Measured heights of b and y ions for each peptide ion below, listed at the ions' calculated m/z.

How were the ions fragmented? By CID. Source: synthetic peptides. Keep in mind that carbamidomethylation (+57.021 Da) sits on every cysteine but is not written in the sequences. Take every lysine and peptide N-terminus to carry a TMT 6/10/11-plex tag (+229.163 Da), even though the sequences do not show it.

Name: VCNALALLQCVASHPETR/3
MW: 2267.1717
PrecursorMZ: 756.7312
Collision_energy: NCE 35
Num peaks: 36
276.17 26 y2
329.24 3 b1
489.27 4 b2
502.26 100 y4
528.75 11 y9^2
592.78 8 y10^2
603.31 10 b3
639.32 41 y5
649.32 14 y11^2
674.35 35 b4
705.86 8 y12^2
726.35 54 y6
741.38 5 y13^2
787.43 25 b5
797.39 70 y7
833.44 2 y15^2
858.47 88 b6
883.97 41 b14^2
890.46 2 y16^2
896.46 33 y8
932.49 3 b15^2
970.48 9 y17^2
971.55 70 b7
997.01 44 b16^2
1047.54 8 b17^2
1056.49 69 y9
1084.64 35 b8
1184.55 33 y10
1212.70 16 b9
1297.63 9 y11
1372.73 4 b10
1410.72 2 y12
1471.80 4 b11
1481.75 1 y13
1542.83 6 b12
1629.87 7 b13

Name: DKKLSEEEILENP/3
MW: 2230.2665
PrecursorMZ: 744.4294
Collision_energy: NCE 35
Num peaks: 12
345.20 3 b1
694.94 3 b6^2
702.46 5 b2
714.37 3 y6
759.46 5 b7^2
823.98 16 b8^2
880.52 35 b9^2
937.07 41 b10^2
944.05 3 y12^2
1001.59 100 b11^2
1058.61 78 b12^2
1059.71 68 b3

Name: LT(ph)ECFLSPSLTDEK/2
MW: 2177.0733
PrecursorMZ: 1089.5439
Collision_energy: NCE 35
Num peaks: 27
343.25 4 b1
376.28 10 y1
505.32 40 y2
524.27 7 b2
620.35 7 y3
653.31 9 b3
721.39 10 y4
763.39 2 y11^2
813.34 8 b4
834.48 12 y5
918.42 3 y13^2
921.51 9 y6
960.41 18 b5
1018.56 100 y7
1073.49 25 b6
1105.59 55 y8
1160.53 6 b7
1218.68 22 y9
1257.58 2 b8
1365.75 15 y10
1457.69 2 b10
1525.78 21 y11
1558.74 2 b11
1654.82 29 y12
1673.77 12 b12
1802.81 4 b13
1835.83 2 y13

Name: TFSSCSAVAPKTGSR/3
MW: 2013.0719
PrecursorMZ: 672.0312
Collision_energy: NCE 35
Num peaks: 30
319.17 8 y3
331.22 22 b1
420.22 14 y4
437.77 59 y6^2
473.29 49 y7^2
478.29 19 b2
522.82 32 y8^2
558.34 19 y9^2
565.32 27 b3
601.86 30 y10^2
652.35 43 b4
681.87 8 y11^2
725.39 43 y12^2
768.90 51 y13^2
777.48 16 y5
797.94 27 b11^2
812.38 38 b5
842.44 97 y14^2
848.46 16 b12^2
874.53 100 y6
876.97 11 b13^2
899.41 19 b6
920.49 65 b14^2
945.57 51 y7
970.45 76 b7
1044.64 19 y8
1069.52 27 b8
1115.67 8 y9
1140.56 30 b9
1202.71 5 y10

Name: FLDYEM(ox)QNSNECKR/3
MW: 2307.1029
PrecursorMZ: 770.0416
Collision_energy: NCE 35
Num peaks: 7
605.35 100 b3
706.33 40 y9^2
852.39 100 y11^2
897.46 20 b5
966.44 20 y13^2
1044.49 40 b6
1067.50 20 b13^2

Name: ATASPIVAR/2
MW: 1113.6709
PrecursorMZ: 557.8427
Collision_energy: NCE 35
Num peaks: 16
175.12 22 y1
229.66 16 y4^2
246.16 3 y2
301.21 33 b1
345.22 6 y3
402.26 20 b2
458.31 2 y4
473.29 30 b3
560.32 12 b4
642.39 25 y6
657.38 1 b5
713.43 31 y7
770.46 100 b6
814.48 73 y8
869.53 65 b7
940.57 64 b8

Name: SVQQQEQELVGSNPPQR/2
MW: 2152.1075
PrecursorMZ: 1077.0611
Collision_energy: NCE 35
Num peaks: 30
317.20 4 b1
400.23 4 y3
416.27 18 b2
497.28 86 y4
544.33 24 b3
611.33 14 y5
612.82 2 y11^2
672.39 19 b4
698.36 13 y6
755.38 100 y7
800.45 29 b5
854.45 38 y8
929.49 42 b6
967.53 51 y9
1057.55 21 b7
1096.57 15 y10
1186.59 55 b8
1224.63 36 y11
1299.67 61 b9
1353.68 26 y12
1398.74 87 b10
1455.76 19 b11
1481.73 22 y13
1542.80 15 b12
1609.79 13 y14
1656.84 77 b13
1737.85 16 y15
1753.89 3 b14
1836.92 7 y16
1979.00 4 b16

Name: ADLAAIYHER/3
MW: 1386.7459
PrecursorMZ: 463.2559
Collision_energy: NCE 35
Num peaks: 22
175.12 7 y1
221.11 10 y3^2
301.21 7 b1
302.65 36 y4^2
304.16 14 y2
359.19 30 y5^2
394.71 29 y6^2
416.23 12 b2
430.22 8 y7^2
441.22 51 y3
486.77 13 y8^2
529.32 23 b3
542.80 11 b8^2
544.28 1 y9^2
600.36 38 b4
604.28 100 y4
607.32 20 b9^2
671.39 83 b5
717.37 18 y5
784.48 24 b6
788.40 8 y6
947.54 3 b7

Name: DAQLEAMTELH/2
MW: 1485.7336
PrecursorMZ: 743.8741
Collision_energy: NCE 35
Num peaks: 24
269.16 14 y2
315.65 1 y5^2
345.20 28 b1
398.20 5 y3
415.69 4 y7^2
416.23 10 b2
472.23 3 y8^2
499.25 12 y4
536.26 42 y9^2
544.29 26 b3
571.78 18 y10^2
630.29 17 y5
657.38 32 b4
701.33 51 y6
786.42 62 b5
830.37 10 y7
857.46 66 b6
943.46 12 y8
988.50 40 b7
1071.51 11 y9
1089.54 16 b8
1142.55 7 y10
1218.59 65 b9
1331.67 100 b10